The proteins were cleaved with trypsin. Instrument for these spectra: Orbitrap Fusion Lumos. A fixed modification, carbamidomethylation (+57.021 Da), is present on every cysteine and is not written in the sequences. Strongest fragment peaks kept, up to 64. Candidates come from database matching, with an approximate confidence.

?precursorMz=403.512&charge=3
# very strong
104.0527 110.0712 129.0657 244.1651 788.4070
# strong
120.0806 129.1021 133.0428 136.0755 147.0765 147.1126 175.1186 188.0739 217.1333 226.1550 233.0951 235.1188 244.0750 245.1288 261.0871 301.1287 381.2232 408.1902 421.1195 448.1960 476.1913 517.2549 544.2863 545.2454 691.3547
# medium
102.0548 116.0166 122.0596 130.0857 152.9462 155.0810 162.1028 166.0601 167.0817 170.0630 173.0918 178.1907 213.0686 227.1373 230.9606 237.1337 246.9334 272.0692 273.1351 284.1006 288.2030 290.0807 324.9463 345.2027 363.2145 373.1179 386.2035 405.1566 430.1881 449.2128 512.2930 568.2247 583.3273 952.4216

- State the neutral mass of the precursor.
  The expression (m/z − 1.00728) × 3 evaluates to 1207.514 Da.

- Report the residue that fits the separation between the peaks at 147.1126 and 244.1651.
  Difference 97.0525, in line with proline (P) (residue mass 97.0528).

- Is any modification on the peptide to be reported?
  The answer is no.

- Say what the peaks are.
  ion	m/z
y1	147.1126
y2	244.1651
y3	381.2232
y4	544.2863
y5	691.3547
y6	788.4070
b2	261.0871
b3	421.1195
y1-H2O	129.1021
y1-NH3	130.0857
y2-H2O	226.1550
y2-NH3	227.1373
y3-H2O	363.2145
a2	233.0951
int PF-CO	217.1333
int HP	235.1188
int PF	245.1288
int EC-H2O	272.0692
int YH-CO	273.1351
int EC	290.0807
int YH	301.1287
int CPF	405.1566
int PFY	408.1902
int FYH	448.1960
int PFYH	545.2454
int CPFY	568.2247
imm(E)	102.0548
imm(M)	104.0527
imm(H)	110.0712
imm(F)	120.0806
imm(C(cam))	133.0428
imm(Y)	136.0755

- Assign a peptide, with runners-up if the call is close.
  MECPFYHPK
Assignment confidence: 99%

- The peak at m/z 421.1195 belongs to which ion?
  It is b3 at m/z 421.1195: the first 3 residues (MEC), charge 1+.